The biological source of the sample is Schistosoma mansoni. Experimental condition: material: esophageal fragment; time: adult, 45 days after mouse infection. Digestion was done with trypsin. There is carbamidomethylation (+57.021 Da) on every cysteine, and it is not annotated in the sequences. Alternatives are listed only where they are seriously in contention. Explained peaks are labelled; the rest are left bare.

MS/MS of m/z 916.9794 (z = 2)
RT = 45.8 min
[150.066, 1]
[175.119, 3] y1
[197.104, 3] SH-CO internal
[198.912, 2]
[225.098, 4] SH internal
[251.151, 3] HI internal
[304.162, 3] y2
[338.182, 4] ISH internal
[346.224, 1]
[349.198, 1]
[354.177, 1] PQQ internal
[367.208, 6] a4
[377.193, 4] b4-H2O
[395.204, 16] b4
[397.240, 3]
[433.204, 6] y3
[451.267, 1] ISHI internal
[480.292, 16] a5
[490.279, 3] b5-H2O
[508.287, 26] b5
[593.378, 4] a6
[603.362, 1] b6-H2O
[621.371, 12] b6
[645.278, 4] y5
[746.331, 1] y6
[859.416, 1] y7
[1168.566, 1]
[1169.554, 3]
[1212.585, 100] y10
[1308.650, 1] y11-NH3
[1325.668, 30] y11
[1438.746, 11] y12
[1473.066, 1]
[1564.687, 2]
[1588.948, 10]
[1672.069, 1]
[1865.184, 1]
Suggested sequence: GISHIIPQQLTPDEER
Conf.: almost certain
PTMs: none
Formula: C79H129N23O27
Mass error: +0.8 ppm
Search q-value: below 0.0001